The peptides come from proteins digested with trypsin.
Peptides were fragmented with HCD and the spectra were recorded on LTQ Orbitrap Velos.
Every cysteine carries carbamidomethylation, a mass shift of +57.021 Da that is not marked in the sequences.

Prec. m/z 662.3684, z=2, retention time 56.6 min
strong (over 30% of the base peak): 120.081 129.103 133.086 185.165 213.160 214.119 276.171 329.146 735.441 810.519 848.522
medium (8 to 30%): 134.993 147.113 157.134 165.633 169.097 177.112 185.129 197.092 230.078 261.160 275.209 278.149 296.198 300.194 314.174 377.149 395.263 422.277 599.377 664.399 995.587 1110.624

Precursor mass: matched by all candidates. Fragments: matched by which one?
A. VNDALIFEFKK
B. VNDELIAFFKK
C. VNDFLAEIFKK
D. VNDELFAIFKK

VNDFLAEIFKK, option C. b and y ions matched in the spectrum: 7 for A, 7 for B, 10 for C and 7 for D.

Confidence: confident
Marked peaks:
120.081: F immonium
129.103: y1-H2O
147.113: y1
197.092: b2-NH3
214.119: b2
275.209: y2
314.174: LAE internal
329.146: b3
377.149: NDF internal
422.277: y3
664.399: y5
735.441: y6
848.522: y7
995.587: y8
1110.624: y9